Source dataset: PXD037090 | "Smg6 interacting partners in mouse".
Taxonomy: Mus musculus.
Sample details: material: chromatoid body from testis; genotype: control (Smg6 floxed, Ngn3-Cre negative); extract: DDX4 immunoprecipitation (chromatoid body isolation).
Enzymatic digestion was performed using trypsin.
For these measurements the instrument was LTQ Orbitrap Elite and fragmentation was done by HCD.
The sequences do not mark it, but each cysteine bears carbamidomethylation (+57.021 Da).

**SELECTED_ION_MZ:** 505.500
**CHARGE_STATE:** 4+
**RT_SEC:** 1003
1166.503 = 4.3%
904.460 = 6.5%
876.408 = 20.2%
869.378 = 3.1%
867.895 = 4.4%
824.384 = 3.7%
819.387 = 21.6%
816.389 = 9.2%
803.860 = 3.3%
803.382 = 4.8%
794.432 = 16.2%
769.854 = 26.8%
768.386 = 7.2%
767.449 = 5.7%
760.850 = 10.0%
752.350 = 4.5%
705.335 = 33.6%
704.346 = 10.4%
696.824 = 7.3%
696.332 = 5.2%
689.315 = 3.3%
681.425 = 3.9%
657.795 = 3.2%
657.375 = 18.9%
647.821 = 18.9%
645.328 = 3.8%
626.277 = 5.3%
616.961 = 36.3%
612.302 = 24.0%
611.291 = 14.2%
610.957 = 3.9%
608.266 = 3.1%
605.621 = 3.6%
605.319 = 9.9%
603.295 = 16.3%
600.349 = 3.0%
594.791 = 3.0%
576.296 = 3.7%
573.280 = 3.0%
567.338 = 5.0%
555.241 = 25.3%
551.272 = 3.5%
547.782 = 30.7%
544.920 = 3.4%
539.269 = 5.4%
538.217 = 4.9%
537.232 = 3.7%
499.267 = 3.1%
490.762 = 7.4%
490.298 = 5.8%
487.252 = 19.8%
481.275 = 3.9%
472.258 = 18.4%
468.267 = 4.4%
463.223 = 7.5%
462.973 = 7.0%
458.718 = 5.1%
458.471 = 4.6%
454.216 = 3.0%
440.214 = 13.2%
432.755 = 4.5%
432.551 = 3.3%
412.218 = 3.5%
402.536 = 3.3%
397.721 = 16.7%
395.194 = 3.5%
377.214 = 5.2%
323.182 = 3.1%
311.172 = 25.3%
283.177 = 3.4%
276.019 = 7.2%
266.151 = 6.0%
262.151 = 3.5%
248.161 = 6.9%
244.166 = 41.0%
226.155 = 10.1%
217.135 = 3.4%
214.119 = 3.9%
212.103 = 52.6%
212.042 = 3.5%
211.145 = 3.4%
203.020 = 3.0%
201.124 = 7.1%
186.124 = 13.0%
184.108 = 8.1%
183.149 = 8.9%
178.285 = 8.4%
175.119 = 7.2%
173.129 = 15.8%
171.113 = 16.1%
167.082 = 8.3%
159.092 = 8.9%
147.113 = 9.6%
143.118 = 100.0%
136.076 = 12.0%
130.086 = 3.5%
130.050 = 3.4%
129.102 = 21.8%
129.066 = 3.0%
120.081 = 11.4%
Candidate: GIPNVEDAENWHGKPMPK - 99%
Calculated monoisotopic mass: 2017.9680 Da
Cleavages seen: 15 of 17
Protein: Transketolase-like protein 2 (Tktl2, Q9D4D4)
Protein's organism: Mus musculus
Order taken from the database: G1-I2, P15-M16
Annotation: 147.113 (y1+); 244.166 (y2+); 472.258 (y4+); 600.349 (y5+); 657.375 (y6+); 794.432 (y7+); 397.721 (y7++); 490.762 (y8++); 547.782 (y9++); 612.302 (y10++); 647.821 (y11++); 705.335 (y12++); 769.854 (y13++); 819.387 (y14++); 876.408 (y15++); 616.961 (y16+++); 462.973 (y16++++); 171.113 (b2+); 481.275 (b5+); 129.102 (y1-H2O+); 130.086 (y1-NH3+); 226.155 (y2-H2O+); 539.269 (y9-NH3++); 603.295 (y10-H2O++); 696.332 (y12-H2O++); 696.824 (y12-NH3++); 760.850 (y13-H2O++); 867.895 (y15-NH3++); 143.118 (a2+); 183.149 (int. IP-CO); 184.108 (int. PN-CO); 186.124 (int. GK); 211.145 (int. IP); 212.103 (int. PN); 214.119 (int. NV); 283.177 (int. GKP); 311.172 (int. PNV); 323.182 (int. HGK); 440.214 (int. PNVE); 555.241 (int. PNVED); 626.277 (int. PNVEDA); 159.092 (immonium W); 463.223 (y16++++ iso1)